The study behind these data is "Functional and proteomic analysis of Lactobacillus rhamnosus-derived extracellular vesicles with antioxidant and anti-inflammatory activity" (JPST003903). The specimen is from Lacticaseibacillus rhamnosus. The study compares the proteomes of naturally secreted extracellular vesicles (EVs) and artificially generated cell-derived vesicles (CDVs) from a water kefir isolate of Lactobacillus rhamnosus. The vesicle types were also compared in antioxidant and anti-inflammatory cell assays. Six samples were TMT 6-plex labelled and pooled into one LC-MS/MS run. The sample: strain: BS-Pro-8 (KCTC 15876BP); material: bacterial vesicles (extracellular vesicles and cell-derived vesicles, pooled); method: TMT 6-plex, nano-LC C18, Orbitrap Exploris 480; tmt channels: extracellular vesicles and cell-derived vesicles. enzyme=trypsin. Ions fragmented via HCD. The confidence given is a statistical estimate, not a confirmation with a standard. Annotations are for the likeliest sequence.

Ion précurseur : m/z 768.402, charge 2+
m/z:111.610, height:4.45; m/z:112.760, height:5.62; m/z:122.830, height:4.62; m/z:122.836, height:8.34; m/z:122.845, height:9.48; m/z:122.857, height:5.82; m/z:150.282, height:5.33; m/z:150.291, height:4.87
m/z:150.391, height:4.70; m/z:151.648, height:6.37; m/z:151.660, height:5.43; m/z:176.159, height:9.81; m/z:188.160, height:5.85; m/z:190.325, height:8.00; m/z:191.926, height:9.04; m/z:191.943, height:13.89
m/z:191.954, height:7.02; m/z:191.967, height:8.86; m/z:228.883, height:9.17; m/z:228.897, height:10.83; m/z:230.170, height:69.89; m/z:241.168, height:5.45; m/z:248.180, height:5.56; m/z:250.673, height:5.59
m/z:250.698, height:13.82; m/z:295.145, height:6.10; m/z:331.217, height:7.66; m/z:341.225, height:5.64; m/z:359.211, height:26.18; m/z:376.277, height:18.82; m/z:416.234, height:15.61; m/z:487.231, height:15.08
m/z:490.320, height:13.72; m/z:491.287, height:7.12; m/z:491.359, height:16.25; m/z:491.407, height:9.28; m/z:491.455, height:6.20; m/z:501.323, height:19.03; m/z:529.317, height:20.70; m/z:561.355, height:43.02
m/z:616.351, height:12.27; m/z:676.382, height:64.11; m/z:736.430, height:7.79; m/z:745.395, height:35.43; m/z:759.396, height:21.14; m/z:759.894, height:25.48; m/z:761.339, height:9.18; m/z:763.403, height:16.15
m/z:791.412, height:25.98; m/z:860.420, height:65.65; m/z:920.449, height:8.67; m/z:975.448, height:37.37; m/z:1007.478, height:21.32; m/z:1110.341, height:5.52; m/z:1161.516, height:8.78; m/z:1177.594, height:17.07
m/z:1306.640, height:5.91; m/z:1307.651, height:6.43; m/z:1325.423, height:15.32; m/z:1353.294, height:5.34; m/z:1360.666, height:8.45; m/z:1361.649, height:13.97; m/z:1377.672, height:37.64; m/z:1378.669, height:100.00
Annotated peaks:
- 376.277: y(1) +K[TMT6plex]
- 490.320: y(2) +N
- 561.355: y(3) +A
- 676.382: y(4) +D
- 791.412: y(5) +D
- 920.449: y(6) +E
- 1007.478: y(7) +S
- 1177.594: y(9) +GL
- 359.211: b(1) +[TMT6plex]-E
- 416.234: b(2) +G
- 529.317: b(3) +L
- 616.351: b(4) +S
- 745.395: b(5) +E
- 860.420: b(6) +D
- 975.448: b(7) +D
- 331.217: a(1)
- 501.323: a(3)
- 759.396: precursor-H2O(2+)
- 759.894: precursor-NH3(2+)
- 230.170: tag ion
Interpretation: [TMT6plex]-EGLSEDDANK[TMT6plex] (confidence 99%)
Mods: a TMT 6/10/11-plex tag on the N-terminus and a TMT 6/10/11-plex tag on K10 | Molecular formula: C58[13C]8H108N14[15N]2O25 | Explained intensity: 54% | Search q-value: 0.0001 | Protein's organism: Lacticaseibacillus rhamnosus | Order not fixed by the main ion series: none